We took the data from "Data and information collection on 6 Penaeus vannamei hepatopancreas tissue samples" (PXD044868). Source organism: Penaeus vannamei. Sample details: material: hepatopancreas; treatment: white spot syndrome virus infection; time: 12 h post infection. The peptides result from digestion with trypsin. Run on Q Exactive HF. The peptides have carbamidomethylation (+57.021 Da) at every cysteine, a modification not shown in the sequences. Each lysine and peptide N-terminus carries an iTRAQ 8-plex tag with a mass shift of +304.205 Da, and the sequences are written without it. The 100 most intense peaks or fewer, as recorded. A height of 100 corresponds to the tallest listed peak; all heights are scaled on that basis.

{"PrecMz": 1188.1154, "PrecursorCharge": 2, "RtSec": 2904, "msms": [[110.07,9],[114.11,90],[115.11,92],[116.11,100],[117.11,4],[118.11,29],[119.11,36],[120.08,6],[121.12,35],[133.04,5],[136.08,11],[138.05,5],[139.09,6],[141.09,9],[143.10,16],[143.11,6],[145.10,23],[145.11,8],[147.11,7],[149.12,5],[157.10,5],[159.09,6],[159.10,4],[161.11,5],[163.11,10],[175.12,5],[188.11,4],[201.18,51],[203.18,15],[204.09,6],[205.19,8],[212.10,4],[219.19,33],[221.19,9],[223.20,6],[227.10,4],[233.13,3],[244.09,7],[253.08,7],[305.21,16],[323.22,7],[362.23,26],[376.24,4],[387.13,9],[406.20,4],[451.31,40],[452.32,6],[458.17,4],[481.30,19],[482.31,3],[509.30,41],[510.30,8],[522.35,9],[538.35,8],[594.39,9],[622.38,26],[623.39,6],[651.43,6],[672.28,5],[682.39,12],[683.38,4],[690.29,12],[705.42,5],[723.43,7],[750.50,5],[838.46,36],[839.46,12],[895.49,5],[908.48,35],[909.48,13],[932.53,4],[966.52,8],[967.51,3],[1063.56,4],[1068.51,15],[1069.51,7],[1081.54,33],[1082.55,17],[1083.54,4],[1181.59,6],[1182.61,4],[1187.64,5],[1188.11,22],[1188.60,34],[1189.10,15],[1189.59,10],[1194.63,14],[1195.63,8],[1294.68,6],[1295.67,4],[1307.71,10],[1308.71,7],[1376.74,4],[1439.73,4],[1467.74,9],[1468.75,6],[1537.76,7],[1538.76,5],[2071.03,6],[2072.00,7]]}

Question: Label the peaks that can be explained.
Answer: 451.31 -> y1; 522.35 -> y2; 682.39 -> y3; 908.48 -> y5; 1068.51 -> y6; 1181.59 -> y7; 1294.68 -> y8; 1537.76 -> y11; 362.23 -> b1; 509.30 -> b2; 622.38 -> b3; 723.43 -> b4; 838.46 -> b5; 895.49 -> b6; 966.52 -> b7; 1081.54 -> b8; 1194.63 -> b9; 1307.71 -> b10; 1467.74 -> b11; 705.42 -> b4-18; 481.30 -> a2; 594.39 -> a3; 1188.11 -> parent^2; 227.10 -> internal-PE; 244.09 -> internal-DGA; 387.13 -> internal-CPE; 458.17 -> internal-PECA; 133.04 -> imm. C(cam); 114.11 -> tag reporter; 115.11 -> tag reporter; 116.11 -> tag reporter; 117.11 -> tag reporter; 118.11 -> tag reporter; 119.11 -> tag reporter; 121.12 -> tag reporter; 452.32 -> y1 M+1; 482.31 -> a2 M+1; 510.30 -> b2 M+1; 623.39 -> b3 M+1; 839.46 -> b5 M+1; 909.48 -> y5 M+1; 1069.51 -> y6 M+1; 1082.55 -> b8 M+1; 1083.54 -> b8 M+2; 1195.63 -> b9 M+1; 1308.71 -> b10 M+1; 1468.75 -> b11 M+1; 1538.76 -> y11 M+1

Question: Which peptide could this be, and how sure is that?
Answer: {"GFITDGADILCPECAK": "very strong"}